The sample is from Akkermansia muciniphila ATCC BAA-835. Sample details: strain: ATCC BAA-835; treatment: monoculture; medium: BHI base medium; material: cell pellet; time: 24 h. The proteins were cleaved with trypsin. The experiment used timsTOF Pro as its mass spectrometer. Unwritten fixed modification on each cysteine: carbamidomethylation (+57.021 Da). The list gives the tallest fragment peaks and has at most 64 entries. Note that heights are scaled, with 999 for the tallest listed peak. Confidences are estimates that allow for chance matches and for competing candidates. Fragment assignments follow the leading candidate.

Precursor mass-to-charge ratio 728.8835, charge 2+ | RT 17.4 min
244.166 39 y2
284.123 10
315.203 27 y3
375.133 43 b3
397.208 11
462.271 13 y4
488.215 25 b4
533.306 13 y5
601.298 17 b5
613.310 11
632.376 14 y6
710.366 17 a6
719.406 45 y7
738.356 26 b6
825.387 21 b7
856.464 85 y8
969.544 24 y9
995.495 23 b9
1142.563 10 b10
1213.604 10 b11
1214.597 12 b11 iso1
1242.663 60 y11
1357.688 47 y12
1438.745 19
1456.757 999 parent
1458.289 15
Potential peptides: {"VDCLLHSVAFAPK": "99%"}
Modifications: only the fixed ones | Mass error: -1.4 ppm | Explained intensity: 96% | Cleavages seen: 11 of 12 | Source protein: Enoyl-[acyl-carrier-protein] reductase [NADH] (Amuc_1642, B2UM18) | Position in protein: 89-101 | Protein's organism: Akkermansia muciniphila | Residues the ladder does not order: P12-K13